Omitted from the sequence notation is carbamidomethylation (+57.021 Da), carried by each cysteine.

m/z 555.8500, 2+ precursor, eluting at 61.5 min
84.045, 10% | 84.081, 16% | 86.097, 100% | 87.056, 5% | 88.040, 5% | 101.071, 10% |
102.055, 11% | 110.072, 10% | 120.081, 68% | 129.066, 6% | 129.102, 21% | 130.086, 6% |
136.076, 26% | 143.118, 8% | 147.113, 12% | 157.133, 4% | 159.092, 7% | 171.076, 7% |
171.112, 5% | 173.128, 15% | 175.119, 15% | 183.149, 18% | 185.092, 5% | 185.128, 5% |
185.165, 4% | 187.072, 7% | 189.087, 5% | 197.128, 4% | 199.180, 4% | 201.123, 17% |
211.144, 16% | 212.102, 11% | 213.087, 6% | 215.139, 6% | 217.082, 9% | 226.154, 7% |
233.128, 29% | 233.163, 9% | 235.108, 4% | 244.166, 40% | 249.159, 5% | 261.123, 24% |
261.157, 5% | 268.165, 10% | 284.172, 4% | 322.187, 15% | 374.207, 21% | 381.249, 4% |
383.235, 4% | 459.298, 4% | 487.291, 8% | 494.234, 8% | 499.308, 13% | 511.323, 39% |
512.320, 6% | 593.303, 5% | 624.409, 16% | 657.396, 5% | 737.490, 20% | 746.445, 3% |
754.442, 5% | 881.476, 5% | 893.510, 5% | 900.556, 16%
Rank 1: LPYILPGLPK
Reliability: near certain
Formula: C56H91N11O12
Theoretical neutral mass: 1109.6849 Da
Precursor mass error: +0.5 ppm
Share of listed intensity explained: 59%
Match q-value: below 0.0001
Source protein: Uncharacterized protein (PHATRDRAFT_47675, B7G4H9)
Location: 357-366
Species: Phaeodactylum tricornutum
Measured neutral mass: 1109.685 Da
Order taken from the database: P6-G7
Marked peaks:
84.045, 10% [none] | 84.081, 16% [immonium K-NH3] | 86.097, 100% [immonium L/I] | 87.056, 5% [none] | 88.040, 5% [none] | 101.071, 10% [none] |
102.055, 11% [none] | 110.072, 10% [none] | 120.081, 68% [none] | 129.066, 6% [none] | 129.102, 21% [y1-H2O] | 130.086, 6% [y1-NH3] |
136.076, 26% [immonium Y] | 143.118, 8% [int. GL-CO] | 147.113, 12% [y1] | 157.133, 4% [none] | 159.092, 7% [none] | 171.076, 7% [none] |
171.112, 5% [int. GL] | 173.128, 15% [none] | 175.119, 15% [none] | 183.149, 18% [a2] | 185.092, 5% [none] | 185.128, 5% [none] |
185.165, 4% [none] | 187.072, 7% [none] | 189.087, 5% [none] | 197.128, 4% [none] | 199.180, 4% [none] | 201.123, 17% [none] |
211.144, 16% [b2] | 212.102, 11% [none] | 213.087, 6% [none] | 215.139, 6% [none] | 217.082, 9% [none] | 226.154, 7% [y2-H2O] |
233.128, 29% [int. PY-CO] | 233.163, 9% [none] | 235.108, 4% [none] | 244.166, 40% [y2] | 249.159, 5% [none] | 261.123, 24% [int. PY] |
261.157, 5% [none] | 268.165, 10% [int. LPG] | 284.172, 4% [none] | 322.187, 15% [none] | 374.207, 21% [b3] | 381.249, 4% [int. ILPG] |
383.235, 4% [none] | 459.298, 4% [a4] | 487.291, 8% [b4] | 494.234, 8% [none] | 499.308, 13% [y9^2+] | 511.323, 39% [y5] |
512.320, 6% [none] | 593.303, 5% [none] | 624.409, 16% [y6] | 657.396, 5% [none] | 737.490, 20% [y7] | 746.445, 3% [none] |
754.442, 5% [b7] | 881.476, 5% [none] | 893.510, 5% [none] | 900.556, 16% [y8]

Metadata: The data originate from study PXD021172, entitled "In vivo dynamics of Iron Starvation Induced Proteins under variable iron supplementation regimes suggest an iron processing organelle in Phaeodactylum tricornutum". Derived from Phaeodactylum tricornutum. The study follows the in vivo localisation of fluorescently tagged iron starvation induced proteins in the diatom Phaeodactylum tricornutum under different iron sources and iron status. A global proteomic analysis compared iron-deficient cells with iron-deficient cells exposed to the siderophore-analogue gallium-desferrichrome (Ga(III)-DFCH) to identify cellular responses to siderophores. Experimental condition: material: cells. The protein sample was treated with trypsin for digestion. The peptides were measured on Q Exactive Plus.